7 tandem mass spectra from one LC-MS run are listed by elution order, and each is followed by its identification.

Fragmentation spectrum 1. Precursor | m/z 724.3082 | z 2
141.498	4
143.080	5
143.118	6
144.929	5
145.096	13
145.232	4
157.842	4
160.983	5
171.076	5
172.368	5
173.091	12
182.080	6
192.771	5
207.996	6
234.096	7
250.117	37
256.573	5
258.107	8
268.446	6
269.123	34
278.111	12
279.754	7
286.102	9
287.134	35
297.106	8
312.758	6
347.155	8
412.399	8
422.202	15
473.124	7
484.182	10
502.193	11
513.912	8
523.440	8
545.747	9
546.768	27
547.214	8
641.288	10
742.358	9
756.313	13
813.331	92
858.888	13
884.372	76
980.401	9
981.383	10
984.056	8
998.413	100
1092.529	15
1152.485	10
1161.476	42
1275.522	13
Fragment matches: 182.080 = y1 | 297.106 = y2 | 641.288 = y5 | 756.313 = y6 | 813.331 = y7 | 884.372 = y8 | 998.413 = y9 | 1161.476 = y10 | 1275.522 = y11 | 173.091 = b2 | 287.134 = b3 | 980.401 = y9-H2O | 981.383 = y9-NH3 | 269.123 = b3-H2O | 547.214 = b5-NH3 | 145.096 = a2 | 250.117 = internal NY-CO | 278.111 = internal NY
Best hit: ATNYNAGDRSTDY
Match confidence: high

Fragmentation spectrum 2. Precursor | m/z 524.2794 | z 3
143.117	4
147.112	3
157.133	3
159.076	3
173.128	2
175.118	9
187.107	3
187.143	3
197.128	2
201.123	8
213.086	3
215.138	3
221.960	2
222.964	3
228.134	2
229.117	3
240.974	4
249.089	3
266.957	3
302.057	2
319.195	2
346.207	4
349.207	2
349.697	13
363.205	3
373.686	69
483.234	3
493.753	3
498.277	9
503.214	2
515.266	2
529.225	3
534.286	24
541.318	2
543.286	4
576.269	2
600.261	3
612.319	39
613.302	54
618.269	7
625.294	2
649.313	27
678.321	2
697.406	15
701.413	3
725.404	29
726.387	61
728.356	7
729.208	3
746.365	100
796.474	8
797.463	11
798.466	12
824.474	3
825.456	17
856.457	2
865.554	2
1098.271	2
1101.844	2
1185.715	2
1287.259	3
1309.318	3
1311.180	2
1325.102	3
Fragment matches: 147.112 = y1 | 346.207 = y4 | 534.286 = y6 | 649.313 = y7 | 746.365 = y8 | 373.686 = y8++ | 498.277 = b6 | 613.302 = b7 | 726.387 = b8 | 825.456 = b9 | 201.123 = y2-NH3 | 728.356 = y8-H2O | 797.463 = a9 | 159.076 = internal TG | 197.128 = internal VP | 213.086 = internal PN[+0.9840] | 229.117 = internal N[+0.9840]I | 529.225 = internal PN[+0.9840]STGA
Best hit: ARAGAAN[+0.9840]IVPN[+0.9840]STGAAK
Match confidence: fairly high

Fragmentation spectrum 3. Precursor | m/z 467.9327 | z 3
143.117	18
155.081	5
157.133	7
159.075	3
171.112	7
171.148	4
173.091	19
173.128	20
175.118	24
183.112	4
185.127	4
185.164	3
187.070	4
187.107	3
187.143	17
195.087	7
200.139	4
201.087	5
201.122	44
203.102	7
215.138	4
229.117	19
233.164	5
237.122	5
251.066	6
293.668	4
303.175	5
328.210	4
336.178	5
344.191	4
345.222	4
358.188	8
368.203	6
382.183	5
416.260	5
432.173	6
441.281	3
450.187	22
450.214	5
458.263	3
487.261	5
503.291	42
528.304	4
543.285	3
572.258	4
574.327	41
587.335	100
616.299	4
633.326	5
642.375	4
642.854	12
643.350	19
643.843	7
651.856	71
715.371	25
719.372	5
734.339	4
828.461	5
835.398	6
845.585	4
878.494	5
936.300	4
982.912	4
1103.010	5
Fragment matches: 175.118 = y1 | 303.175 = y2 | 416.260 = y3 | 503.291 = y4 | 574.327 = y5 | 587.335 = y10++ | 651.856 = y11++ | 229.117 = b2 | 715.371 = b6 | 358.188 = b6++ | 828.461 = b7 | 528.304 = y9-NH3++ | 642.854 = y11-H2O++ | 643.350 = y11-NH3++ | 201.122 = a2 | 157.133 = internal IA-CO | 159.075 = internal AS | 185.127 = internal IA | 487.261 = internal TRTQ
Best hit: VQ[+0.9840]TRTQIASLQR
Match confidence: high

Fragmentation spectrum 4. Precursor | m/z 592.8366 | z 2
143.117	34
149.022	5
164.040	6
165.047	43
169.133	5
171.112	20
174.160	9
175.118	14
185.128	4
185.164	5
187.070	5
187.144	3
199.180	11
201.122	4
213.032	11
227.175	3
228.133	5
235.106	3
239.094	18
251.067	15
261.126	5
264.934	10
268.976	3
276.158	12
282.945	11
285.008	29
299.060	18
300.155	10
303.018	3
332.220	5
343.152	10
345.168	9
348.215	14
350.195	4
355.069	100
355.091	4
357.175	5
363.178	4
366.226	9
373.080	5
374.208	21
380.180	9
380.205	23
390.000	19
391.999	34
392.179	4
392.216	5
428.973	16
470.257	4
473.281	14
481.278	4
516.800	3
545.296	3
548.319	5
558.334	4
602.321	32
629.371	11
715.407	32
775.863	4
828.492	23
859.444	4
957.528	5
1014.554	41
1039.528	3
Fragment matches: 175.118 = y1 | 473.281 = y4 | 602.321 = y5 | 715.407 = y6 | 828.492 = y7 | 957.528 = y8 | 1014.554 = y9 | 171.112 = b2 | 228.133 = b3 | 357.175 = b4 | 470.257 = b5 | 143.117 = a2 | 300.155 = internal GEL
Best hit: AVGELIQ[+0.9840]AQVR
Match confidence: high

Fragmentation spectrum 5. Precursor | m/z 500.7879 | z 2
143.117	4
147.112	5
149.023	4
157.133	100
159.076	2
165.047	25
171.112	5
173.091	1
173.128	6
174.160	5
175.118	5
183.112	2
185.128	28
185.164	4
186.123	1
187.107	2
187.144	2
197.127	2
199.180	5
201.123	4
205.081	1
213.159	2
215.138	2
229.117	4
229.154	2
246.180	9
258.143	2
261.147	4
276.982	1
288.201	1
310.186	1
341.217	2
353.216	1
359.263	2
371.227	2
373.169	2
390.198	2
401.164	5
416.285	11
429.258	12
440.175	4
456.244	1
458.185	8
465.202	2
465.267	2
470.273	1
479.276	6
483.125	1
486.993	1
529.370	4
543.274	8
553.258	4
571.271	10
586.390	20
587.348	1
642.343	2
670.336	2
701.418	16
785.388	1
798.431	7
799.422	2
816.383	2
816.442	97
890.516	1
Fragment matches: 147.112 = y1 | 246.180 = y2 | 359.263 = y3 | 416.285 = y4 | 529.370 = y5 | 586.390 = y6 | 701.418 = y7 | 816.442 = y8 | 465.267 = y9++ | 185.128 = b2 | 229.154 = y2-NH3 | 798.431 = y8-H2O | 799.422 = y8-NH3 | 157.133 = a2 | 143.117 = internal GL-CO | 171.112 = internal GL | 185.164 = internal IV-CO | 201.123 = internal LN[+0.9840]-CO | 213.159 = internal IV | 229.117 = internal LN[+0.9840] | 341.217 = internal GLGI | 401.164 = internal LN[+0.9840]DG
Best hit: ALN[+0.9840]DGLGIVK
Match confidence: high

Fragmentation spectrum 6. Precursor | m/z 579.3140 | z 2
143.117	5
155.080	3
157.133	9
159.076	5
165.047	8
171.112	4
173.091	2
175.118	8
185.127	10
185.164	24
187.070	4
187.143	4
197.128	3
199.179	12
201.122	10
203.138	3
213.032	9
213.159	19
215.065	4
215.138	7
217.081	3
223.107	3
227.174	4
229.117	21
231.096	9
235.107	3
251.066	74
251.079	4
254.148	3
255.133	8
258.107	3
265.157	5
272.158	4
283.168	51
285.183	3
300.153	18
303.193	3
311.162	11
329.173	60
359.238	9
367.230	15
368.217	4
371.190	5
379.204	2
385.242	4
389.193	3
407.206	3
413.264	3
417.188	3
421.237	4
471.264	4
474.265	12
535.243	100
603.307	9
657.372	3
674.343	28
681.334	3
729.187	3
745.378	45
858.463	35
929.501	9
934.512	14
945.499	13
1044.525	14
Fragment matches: 203.138 = y2 | 359.238 = y3 | 474.265 = y4 | 603.307 = y5 | 674.343 = y6 | 745.378 = y7 | 858.463 = y8 | 929.501 = y9 | 1044.525 = y10 | 229.117 = b2 | 300.153 = b3 | 185.127 = y2-H2O | 201.122 = a2 | 272.158 = a3 | 371.190 = internal DALA
Best hit: LDALAAQ[+0.9840]DRLA
Match confidence: high

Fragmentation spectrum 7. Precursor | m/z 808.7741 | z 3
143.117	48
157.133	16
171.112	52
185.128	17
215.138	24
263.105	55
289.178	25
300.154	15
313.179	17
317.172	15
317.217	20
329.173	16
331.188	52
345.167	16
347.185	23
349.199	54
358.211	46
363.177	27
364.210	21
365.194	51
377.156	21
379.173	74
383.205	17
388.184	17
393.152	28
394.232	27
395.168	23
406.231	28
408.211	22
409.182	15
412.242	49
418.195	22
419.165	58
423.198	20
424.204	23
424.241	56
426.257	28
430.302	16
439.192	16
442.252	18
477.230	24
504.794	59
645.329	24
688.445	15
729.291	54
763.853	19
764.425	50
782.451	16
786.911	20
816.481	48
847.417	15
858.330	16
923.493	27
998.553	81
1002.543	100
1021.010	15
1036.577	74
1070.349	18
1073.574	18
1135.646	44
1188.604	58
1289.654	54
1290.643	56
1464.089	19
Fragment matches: 317.217 = y3 | 430.302 = y4 | 816.481 = y8 | 1002.543 = y10 | 1073.574 = y11 | 1188.604 = y12 | 1289.654 = y13 | 645.329 = y13++ | 998.553 = y19++ | 171.112 = b2 | 300.154 = b3 | 923.493 = b8 | 1036.577 = b9 | 1135.646 = b10 | 143.117 = a2
Best hit: AVEEPLRQIVTN[+0.9840]AGEEASVIVAK
Match confidence: high

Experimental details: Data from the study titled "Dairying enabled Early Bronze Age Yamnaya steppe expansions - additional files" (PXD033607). Dental calculus extracted with a modified single-pot solid-phase-enhanced sample preparation (SP3), trypsin digestion, label-free LC-MS/MS on Q Exactive / Q Exactive HF. Sample conditions: organism: Homo sapiens; material: dental calculus. Digest: trypsin. Recorded with HCD fragmentation (instrument: Q Exactive HF).